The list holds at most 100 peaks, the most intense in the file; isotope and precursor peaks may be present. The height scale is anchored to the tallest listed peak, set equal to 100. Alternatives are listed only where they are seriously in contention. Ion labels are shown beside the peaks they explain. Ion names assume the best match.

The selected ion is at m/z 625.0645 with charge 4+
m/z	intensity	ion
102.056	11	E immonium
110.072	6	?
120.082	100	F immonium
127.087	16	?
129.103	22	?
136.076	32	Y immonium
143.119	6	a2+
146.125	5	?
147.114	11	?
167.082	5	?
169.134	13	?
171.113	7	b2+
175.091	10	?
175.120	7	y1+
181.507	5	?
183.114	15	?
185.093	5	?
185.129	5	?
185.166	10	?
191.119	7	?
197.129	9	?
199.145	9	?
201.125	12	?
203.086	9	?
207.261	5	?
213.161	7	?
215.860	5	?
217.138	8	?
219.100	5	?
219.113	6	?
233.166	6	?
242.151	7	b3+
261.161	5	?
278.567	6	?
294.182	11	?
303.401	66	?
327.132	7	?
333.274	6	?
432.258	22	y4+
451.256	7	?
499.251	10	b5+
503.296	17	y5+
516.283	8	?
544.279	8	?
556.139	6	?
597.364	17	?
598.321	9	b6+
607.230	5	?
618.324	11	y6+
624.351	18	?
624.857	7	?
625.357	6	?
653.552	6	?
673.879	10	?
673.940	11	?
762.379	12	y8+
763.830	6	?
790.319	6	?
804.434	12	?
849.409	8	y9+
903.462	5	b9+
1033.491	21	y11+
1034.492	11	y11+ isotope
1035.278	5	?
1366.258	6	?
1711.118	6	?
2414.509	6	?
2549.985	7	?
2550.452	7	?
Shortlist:
1. VAAEQVYAAFALTEPSSGSDAGSIR: high
Formula: C108H169N29O39
Matched intensity: 38%
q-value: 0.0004
Order not shown by the fragments: V1-A2, E4-Q5, Y7-A9, F10-E14, P15-S16, G18-S19, G22-I24

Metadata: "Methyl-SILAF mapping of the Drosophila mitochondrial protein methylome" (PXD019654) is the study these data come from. Material from Drosophila melanogaster was analysed. Protease: trypsin. The method of fragmentation was HCD.